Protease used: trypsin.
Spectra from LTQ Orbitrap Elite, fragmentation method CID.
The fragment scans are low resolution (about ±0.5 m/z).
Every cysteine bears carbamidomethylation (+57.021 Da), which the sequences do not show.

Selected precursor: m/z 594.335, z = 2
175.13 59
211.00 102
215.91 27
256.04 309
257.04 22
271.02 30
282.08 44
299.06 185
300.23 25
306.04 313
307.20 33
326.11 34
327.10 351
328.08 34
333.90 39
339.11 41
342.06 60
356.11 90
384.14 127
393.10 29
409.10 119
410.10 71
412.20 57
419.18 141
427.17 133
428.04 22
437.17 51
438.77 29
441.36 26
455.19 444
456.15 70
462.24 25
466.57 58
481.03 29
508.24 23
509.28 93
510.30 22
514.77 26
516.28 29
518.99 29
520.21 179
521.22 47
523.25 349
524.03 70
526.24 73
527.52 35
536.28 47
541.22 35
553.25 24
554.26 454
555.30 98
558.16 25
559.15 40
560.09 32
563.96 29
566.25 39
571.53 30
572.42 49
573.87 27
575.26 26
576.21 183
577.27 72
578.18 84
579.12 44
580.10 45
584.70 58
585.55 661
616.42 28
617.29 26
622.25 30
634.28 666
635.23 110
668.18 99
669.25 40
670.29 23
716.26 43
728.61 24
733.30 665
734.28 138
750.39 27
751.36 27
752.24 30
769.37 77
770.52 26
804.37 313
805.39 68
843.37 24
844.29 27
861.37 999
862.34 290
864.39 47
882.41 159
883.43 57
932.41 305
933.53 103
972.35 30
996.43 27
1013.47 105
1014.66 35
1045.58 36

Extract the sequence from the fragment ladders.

The precursor sits at m/z 594.335 with charge 2+, so the neutral mass is 1186.655 Da.

From a start of water plus a proton (19.018), the y ions read from the C-terminal end:
y1 175.13: +156.11 = R
y2 306.04: +130.91 = M
y3 419.18: +113.14 = L/I
y4 520.21: +101.03 = T
y5 634.28: +114.07 = N
y6 733.30: +99.02 = V
y7 804.37: +71.07 = A
y8 861.37: +57.00 = G
y9 932.41: +71.04 = A
y10 1045.58: +113.17 = L/I
Mass difference, last y ion to MH+: 142.08 = a gap consistent with A + A

b ions: N-terminus first, starting mass one proton (1.007):
b? 256.04: +255.03 = perhaps R + V (order unknown)
b? 327.10: +71.06 = A
b? 384.14: +57.04 = G
b? 455.19: +71.05 = A
b? 554.26: +99.07 = V
b? 668.18: +113.92 = N
b? 769.37: +101.19 = T
b? 882.41: +113.04 = L/I
b? 1013.47: +131.06 = M
What remains between the final b ion and the whole peptide (MH+, less water)? 156.18 = R

Combined: (142.08 Da)LAGAVNTLMR. These steps give only the mass of each gap. L = Leu or Ile.

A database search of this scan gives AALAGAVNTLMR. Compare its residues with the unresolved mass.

Gap 142.08 -> AA (142.074)
The peptide's calculated mass is 1186.649 Da.

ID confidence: 0.99
Peaks accounted for:
- 175.13: y1
- 256.04: b3
- 299.06: a4
- 306.04: y2
- 327.10: b4
- 356.11: a5
- 384.14: b5
- 419.18: y3
- 427.17: a6
- 437.17: b6-H2O
- 455.19: b6
- 456.15: b6 13C
- 520.21: y4
- 521.22: y4 13C
- 523.25: y10++
- 536.28: b7-H2O
- 554.26: b7
- 555.30: b7 13C
- 585.55: p-H2O++
- 634.28: y5
- 635.23: y5 13C
- 668.18: b8
- 669.25: b8 13C
- 716.26: y6-NH3
- 733.30: y6
- 734.28: y6 13C
- 769.37: b9
- 770.52: b9 13C
- 804.37: y7
- 805.39: y7 13C
- 843.37: y8-H2O
- 861.37: y8
- 862.34: y8 13C
- 864.39: b10-H2O
- 882.41: b10
- 883.43: b10 13C
- 932.41: y9
- 933.53: y9 13C
- 996.43: b11-NH3
- 1013.47: b11
- 1014.66: b11 13C
- 1045.58: y10